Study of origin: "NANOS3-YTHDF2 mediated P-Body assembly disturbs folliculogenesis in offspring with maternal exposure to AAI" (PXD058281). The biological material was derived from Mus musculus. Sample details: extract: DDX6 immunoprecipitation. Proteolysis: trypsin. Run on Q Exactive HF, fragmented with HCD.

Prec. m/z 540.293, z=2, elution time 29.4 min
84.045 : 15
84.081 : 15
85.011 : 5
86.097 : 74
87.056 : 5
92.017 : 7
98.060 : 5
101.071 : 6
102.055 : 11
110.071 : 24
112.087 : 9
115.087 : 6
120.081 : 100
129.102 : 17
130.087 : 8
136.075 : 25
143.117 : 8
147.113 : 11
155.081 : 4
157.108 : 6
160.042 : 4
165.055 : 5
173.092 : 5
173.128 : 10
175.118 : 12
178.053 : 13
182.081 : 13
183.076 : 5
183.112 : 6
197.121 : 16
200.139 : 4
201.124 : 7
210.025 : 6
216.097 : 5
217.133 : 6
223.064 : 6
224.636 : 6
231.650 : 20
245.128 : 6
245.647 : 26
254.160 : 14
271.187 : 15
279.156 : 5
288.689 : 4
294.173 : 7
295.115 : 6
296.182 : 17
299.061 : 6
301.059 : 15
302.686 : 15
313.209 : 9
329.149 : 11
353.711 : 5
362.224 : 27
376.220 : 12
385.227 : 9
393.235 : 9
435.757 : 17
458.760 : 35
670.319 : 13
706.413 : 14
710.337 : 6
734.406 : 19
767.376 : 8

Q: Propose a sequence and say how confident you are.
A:
1. RRPPPFFY - 0.99

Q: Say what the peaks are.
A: 112.087 is immonium R-NH3 | 120.081 is immonium F | 136.075 is immonium Y | 182.081 is y1 | 245.647 is b4-NH3^2 | 254.160 is b4^2 | 294.173 is b5-NH3^2 | 296.182 is b2-NH3 | 302.686 is b5^2 | 313.209 is b2 | 329.149 is y2 | 376.220 is b6^2 | 393.235 is b3-NH3 | 670.319 is y5 | 734.406 is b6-NH3 | 767.376 is y6

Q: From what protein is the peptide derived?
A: Y-box-binding protein 2 (Ybx2, Q9Z2C8), residues 225 to 232.

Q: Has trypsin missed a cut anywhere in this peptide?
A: 1, on the C-terminal side of R1.

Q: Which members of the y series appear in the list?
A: y1, y2, y5 and y6.